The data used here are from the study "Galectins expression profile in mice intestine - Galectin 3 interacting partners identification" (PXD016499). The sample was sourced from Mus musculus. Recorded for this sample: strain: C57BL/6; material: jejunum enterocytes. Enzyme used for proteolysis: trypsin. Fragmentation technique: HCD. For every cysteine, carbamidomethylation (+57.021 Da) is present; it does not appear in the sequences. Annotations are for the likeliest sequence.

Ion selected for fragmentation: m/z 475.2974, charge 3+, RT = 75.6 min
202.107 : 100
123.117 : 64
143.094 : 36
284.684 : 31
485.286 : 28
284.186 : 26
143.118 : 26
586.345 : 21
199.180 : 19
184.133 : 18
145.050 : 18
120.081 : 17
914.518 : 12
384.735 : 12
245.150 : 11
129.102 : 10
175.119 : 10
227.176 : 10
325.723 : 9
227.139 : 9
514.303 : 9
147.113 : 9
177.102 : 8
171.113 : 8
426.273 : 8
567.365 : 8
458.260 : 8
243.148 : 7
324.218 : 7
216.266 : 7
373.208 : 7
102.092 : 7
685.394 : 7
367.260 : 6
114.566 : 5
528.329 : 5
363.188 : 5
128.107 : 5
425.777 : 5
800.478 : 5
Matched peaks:
m/z 143.118: a2+
m/z 171.113: b2+
m/z 175.119: y1+
m/z 245.150: y3++
m/z 514.303: y8++
m/z 586.345: y4+
m/z 800.478: y6+
m/z 914.518: y7+
Match: GLLIINTLPWKR, confident
Modifications: none | Formula: C68H114N18O15 | Theoretical neutral mass: 1422.8711 Da | Bond coverage: 7 of 11 | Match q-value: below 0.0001 | Order not shown by the fragments: G1-L2, T7-L8, W10-K11